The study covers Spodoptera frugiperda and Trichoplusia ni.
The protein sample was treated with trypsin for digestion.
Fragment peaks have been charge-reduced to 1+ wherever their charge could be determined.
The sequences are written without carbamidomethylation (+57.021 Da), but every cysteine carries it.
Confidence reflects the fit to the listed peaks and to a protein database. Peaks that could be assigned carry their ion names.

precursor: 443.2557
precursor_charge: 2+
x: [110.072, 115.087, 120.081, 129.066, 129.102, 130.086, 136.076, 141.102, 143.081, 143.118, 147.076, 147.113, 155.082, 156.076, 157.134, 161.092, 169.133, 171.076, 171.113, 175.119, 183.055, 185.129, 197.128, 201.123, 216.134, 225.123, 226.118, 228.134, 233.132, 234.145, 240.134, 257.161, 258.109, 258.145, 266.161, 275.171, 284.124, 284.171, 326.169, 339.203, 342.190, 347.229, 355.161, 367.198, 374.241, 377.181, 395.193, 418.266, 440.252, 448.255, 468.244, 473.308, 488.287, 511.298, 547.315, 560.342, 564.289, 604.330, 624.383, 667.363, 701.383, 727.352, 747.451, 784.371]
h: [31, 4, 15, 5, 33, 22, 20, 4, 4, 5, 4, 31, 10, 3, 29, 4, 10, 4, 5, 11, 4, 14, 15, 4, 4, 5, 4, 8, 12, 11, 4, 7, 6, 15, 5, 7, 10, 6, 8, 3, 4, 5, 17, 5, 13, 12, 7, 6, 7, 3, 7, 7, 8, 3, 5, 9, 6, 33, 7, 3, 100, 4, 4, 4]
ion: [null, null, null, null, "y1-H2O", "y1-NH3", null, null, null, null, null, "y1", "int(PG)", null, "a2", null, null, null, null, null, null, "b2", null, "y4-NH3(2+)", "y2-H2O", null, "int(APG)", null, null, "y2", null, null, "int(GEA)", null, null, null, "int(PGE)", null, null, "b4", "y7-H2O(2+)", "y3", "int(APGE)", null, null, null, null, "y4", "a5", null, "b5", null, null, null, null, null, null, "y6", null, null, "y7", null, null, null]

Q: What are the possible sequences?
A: LAPGEALSK, probability 99%